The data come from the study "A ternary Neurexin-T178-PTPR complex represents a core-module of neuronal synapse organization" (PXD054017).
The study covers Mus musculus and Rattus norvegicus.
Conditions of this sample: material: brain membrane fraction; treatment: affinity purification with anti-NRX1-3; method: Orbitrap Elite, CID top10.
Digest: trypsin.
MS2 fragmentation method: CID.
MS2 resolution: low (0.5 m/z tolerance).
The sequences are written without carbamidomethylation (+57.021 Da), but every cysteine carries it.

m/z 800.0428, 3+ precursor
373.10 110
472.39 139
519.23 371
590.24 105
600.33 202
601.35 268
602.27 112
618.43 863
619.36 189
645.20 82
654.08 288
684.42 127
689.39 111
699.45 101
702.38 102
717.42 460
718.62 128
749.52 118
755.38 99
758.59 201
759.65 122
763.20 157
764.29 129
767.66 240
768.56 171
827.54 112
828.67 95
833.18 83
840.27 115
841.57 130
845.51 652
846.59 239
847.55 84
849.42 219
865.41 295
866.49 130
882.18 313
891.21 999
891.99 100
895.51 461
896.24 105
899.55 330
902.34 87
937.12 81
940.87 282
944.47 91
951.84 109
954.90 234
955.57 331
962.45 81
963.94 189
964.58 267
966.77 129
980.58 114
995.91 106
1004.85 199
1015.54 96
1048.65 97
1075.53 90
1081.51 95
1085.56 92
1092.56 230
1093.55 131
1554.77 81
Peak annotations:
519.23	y4
618.43	y5
717.42	y6
845.51	y7
944.47	y8
654.08	y11 2+
767.66	y13 2+
899.55	y15 2+
963.94	y16 2+
373.10	b4
472.39	b5
601.35	b6
702.38	b7
865.41	b8
1092.56	b10
841.57	b15 2+
891.21	b16 2+
600.33	y5-H2O
699.45	y6-H2O
758.59	y13-H2O 2+
684.42	b7-H2O
962.45	b9-NH3
882.18	b16-H2O 2+
602.27	b6 iso1
619.36	y5 iso1
718.62	y6 iso1
846.59	y7 iso1
866.49	b8 iso1
1093.55	b10 iso1
Best match: VSDAVETYNICSDVQVVNTER, very strong
Formula: C99H160N28O39S
Monoisotopic mass: 2397.1118 Da
Precursor error: -2.2 ppm
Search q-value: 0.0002
Stretches of unproven order: V1-A4, N9-I10, C11-D13, N18-R21